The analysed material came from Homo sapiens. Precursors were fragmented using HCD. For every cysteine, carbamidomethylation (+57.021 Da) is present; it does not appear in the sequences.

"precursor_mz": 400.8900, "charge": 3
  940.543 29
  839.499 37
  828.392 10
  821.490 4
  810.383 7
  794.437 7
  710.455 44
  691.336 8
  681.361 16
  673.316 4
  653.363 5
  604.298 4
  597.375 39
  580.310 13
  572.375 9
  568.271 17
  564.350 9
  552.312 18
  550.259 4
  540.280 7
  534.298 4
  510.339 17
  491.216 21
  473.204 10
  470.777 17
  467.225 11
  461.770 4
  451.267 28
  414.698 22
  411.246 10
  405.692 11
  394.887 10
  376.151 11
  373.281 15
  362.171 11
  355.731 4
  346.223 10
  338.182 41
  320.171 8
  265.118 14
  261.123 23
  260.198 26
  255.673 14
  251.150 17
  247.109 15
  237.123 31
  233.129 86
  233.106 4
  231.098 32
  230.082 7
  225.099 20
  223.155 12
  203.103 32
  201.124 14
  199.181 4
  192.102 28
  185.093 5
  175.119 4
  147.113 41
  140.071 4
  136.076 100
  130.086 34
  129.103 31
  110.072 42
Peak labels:
147.113,y_1+ +K
260.198,y_2+ +I
373.281,y_3+ +I
510.339,y_4+ +H
255.673,y_4++
597.375,y_5+ +S
710.455,y_6+ +L
355.731,y_6++
839.499,y_7+ +E
940.543,y_8+ +T
470.777,y_8++
552.312,y_9++ +Y
261.123,b_2+ +PY
362.171,b_3+ +T
491.216,b_4+ +E
604.298,b_5+ +L
691.336,b_6+ +S
828.392,b_7+ +H
414.698,b_7++
129.103,y_1-H2O+
130.086,y_1-NH3+
821.490,y_7-H2O+
411.246,y_7-H2O++
461.770,y_8-H2O++
473.204,b_4-H2O+
673.316,b_6-H2O+
810.383,b_7-H2O+
405.692,b_7-H2O++
233.129,a_2+
394.887,precursor-H2O+++
201.124,internal LS
203.103,internal TE-CO
223.155,internal HI-CO
225.099,internal SH
231.098,internal TE
237.123,internal YT-CO
247.109,internal YT-H2O
251.150,internal HI
265.118,internal YT
320.171,internal LSH-H2O
338.182,internal LSH
451.267,internal LSHI
467.225,internal ELSH
110.072,imm H
136.076,imm Y
Hits:
#1 PYTELSHIIK (0.90)
Mods: none
Theoretical neutral mass: 1199.6550 Da
Mass error: -5.7 ppm
Organism: Homo sapiens
Precursor neutral mass: 1199.648 Da
Stretches of unproven order: none